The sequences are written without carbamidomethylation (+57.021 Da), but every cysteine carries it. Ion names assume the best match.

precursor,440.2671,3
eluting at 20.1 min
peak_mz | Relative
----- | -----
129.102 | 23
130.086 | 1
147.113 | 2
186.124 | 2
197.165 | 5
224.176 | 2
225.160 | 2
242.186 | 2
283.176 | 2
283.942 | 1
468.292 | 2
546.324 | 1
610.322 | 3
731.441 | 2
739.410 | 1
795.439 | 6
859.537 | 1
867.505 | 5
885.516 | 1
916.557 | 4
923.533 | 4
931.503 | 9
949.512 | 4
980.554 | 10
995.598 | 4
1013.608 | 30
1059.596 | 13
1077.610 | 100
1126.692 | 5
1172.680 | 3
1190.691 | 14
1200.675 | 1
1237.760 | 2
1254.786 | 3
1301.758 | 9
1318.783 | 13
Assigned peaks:
y1 +K 147.113
y5 610.322
y7 +GK 795.439
y8 +K 923.533
y9 +G 980.554
y10 +P 1077.610
y11 +L 1190.691
b2 +KL 242.186
b11 1172.680
y1-H2O 129.102
y1-NH3 130.086
y5-CH4SO 546.324
y7-CH4SO 731.441
y8-CH4SO 859.537
y9-CH4SO 916.557
y10-CH4SO 1013.608
y10-H2O 1059.596
y11-CH4SO 1126.692
b2-H2O 224.176
b2-NH3 225.160
p 1318.783
internal-GK 186.124
internal-PGK 283.176
internal-PGKGK 468.292
Candidates:
1. KLPGKGKSTM[Oxidation]KK | 99%
Modifications: oxidation on M10; Formula: C57H107N17O16S; Calculated mass: 1317.7802 Da; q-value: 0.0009; Protein match: Heterochromatin protein 1-binding protein 3 (HP1BP3, Q5SSJ5); Order not fixed by the main ion series: G6-K7, S8-K11

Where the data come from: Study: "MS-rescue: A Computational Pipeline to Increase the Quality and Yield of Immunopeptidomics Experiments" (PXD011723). The sample material stems from Homo sapiens. No protease step here; the peptides were measured undigested. The experiment used Orbitrap Fusion Lumos as its mass spectrometer.